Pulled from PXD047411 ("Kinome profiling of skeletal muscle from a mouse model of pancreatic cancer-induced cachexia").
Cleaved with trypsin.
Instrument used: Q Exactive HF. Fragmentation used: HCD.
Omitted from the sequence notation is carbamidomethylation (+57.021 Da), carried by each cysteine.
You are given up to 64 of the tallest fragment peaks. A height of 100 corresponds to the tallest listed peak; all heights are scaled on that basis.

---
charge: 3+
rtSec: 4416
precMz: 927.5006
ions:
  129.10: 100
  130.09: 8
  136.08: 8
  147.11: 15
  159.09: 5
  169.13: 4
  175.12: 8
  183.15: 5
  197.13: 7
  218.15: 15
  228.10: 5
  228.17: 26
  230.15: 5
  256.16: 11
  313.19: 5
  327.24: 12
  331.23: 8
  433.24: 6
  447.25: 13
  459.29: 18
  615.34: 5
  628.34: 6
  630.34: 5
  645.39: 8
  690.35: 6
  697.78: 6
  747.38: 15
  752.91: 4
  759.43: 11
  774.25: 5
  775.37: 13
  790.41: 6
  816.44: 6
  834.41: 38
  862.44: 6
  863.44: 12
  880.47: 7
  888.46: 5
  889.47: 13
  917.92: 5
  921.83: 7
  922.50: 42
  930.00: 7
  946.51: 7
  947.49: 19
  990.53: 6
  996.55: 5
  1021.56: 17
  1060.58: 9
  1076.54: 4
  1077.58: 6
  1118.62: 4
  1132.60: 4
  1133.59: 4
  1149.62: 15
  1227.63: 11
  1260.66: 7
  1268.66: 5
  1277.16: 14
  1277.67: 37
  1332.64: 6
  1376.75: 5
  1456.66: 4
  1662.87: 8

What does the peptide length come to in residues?
Peptide length = 26 residues.

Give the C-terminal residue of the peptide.
That is lysine (K).

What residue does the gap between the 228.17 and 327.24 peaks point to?
Taking the difference yields 99.07, in agreement with valine (V), residue mass 99.07.

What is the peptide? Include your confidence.
VKVGNEYVTKGQTVQQVYNSVGALAK
Reliability: very strong, 99%

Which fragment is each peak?
147.11 is y1, 218.15 is y2, 331.23 is y3, 459.29 is y5, 230.15 is y5 2+, 645.39 is y7, 759.43 is y8, 922.50 is y9, 1021.56 is y10, 1149.62 is y11, 1277.67 is y12, 1376.75 is y13, 1662.87 is y16, 946.51 is y18 2+, 1077.58 is y20 2+, 1227.63 is y23 2+, 1277.16 is y24 2+, 228.17 is b2, 327.24 is b3, 790.41 is b7, 889.47 is b8, 990.53 is b9, 1118.62 is b10, 816.44 is b15 2+, 880.47 is b16 2+, 930.00 is b17 2+, 129.10 is y1-H2O, 130.09 is y1-NH3, 1132.60 is y11-NH3, 1260.66 is y12-NH3, 630.34 is y12-H2O 2+, 1133.59 is y21-NH3 2+, 1268.66 is y24-NH3 2+, 921.83 is precursor-NH3 3+, 256.16 is int. ALA, 313.19 is int. GALA, 136.08 is imm. Y